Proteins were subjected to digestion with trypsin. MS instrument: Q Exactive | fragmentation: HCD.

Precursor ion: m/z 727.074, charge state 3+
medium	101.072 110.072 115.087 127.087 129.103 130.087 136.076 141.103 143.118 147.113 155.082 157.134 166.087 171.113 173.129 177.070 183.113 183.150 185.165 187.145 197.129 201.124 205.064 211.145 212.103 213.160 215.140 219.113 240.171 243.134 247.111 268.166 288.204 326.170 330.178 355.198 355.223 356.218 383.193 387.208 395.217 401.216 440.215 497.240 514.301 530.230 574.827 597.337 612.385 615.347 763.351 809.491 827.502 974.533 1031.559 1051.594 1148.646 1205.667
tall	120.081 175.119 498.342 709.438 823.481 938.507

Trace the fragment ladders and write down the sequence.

The precursor has m/z 727.074 and charge 3+, which gives a neutral mass of 2178.200 Da.

Here is the y series, read from the C-terminus and starting from water plus a proton (19.018):
y1 175.119: +156.101 = R
y2 288.204: +113.085 = L/I
y4 498.342: +210.138 = maybe L/I + P; order not shown
y5 612.385: +114.043 = N
y6 709.438: +97.053 = P
y7 823.481: +114.043 = N
y8 938.507: +115.026 = D
y9 1051.594: +113.087 = L/I
y10 1148.646: +97.052 = P
y11 1205.667: +57.021 = G
Last y -> MH+ (whole peptide): 973.54 = an open gap

b series, reading in from the N-terminus, initial value a proton (1.007):
b 330.178: +329.171 = an open gap
b 401.216: +71.038 = A
b 514.301: +113.085 = L/I
b 615.347: +101.046 = T
b 827.502: +212.155 = maybe L/I + V; order not shown
b 974.533: +147.031 = M(+15.99)
b 1031.559: +57.026 = G

That gives <329.171>ALT<212.155>M(ox)GPLDNPN<210.138>LR; these steps do not settle the rest. Read L as L or I.

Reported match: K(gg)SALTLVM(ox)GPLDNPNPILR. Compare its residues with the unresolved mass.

Gap 329.171 -> K(gg)S (329.170)
Gap 212.155 -> LV (212.152)
Gap 210.138 -> PI (210.137)
Whole peptide: calculated 2178.183 Da, measured 2178.200.

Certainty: 0.90
Fragment matches: 127.087 [int. GP-CO]; 155.082 [int. GP]; 175.119 [y1]; 177.070 [int. M(ox)G-CO]; 183.150 [int. PL-CO]; 185.165 [int. LV-CO]; 187.145 [int. LT-CO]; 197.129 [int. LT-H2O]; 205.064 [int. M(ox)G]; 211.145 [int. PL]; 212.103 [int. NP]; 213.160 [int. LV]; 215.140 [int. LT]; 247.111 [int. VM(ox)]; 268.166 [int. GPL]; 288.204 [y2]; 326.170 [int. PLD]; 330.178 [b2]; 355.223 [y6^2+]; 383.193 [int. GPLD]; 401.216 [b3]; 440.215 [int. PLDN]; 498.342 [y4]; 514.301 [b4]; 574.827 [y10^2+]; 597.337 [b5-H2O]; 612.385 [y5]; 615.347 [b5]; 709.438 [y6]; 809.491 [b7-H2O]; 823.481 [y7]; 827.502 [b7]; 938.507 [y8]; 974.533 [b8]; 1031.559 [b9]; 1051.594 [y9]; 1148.646 [y10]; 1205.667 [y11]